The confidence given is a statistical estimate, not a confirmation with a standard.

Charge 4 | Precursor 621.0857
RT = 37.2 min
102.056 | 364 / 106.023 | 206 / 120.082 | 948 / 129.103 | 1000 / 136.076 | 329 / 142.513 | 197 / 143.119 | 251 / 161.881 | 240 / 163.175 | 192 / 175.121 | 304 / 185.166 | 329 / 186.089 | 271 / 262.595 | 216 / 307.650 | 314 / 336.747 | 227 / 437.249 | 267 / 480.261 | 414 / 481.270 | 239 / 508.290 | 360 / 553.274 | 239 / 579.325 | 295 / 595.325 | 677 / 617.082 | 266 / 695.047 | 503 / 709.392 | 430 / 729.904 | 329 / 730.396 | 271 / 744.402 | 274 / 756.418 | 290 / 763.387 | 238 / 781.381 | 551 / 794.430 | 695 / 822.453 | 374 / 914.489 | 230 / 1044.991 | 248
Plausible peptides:
#1 VAKYNELLRIEEELGESAVYR - 0.90
Mods: none; Elemental formula: C110H177N29O36; Calculated monoisotopic mass: 2480.2911 Da; Error: +9.1 ppm; Protein match: Enolase (eno, A0A8S0W6A8); Species: Acididesulfobacillus acetoxydans; Stretches of unproven order: V1-E12, G15-E16, V19-Y20
Fragment ions:
b13^2: 794.430
y5: 595.325
y7: 781.381
E immonium: 102.056
y4: 508.290
b12^2: 729.904
Y immonium: 136.076
y1: 175.121
y3: 437.249
a2: 143.119
y7-H2O: 763.387
b8-NH3: 914.489

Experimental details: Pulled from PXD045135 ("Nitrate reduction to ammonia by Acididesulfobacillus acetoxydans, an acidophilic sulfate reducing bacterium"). Species sampled: Acididesulfobacillus acetoxydans. Protease for the digest: trypsin. The mass spectrometer used was Orbitrap Exploris 480, with HCD as the fragmentation method.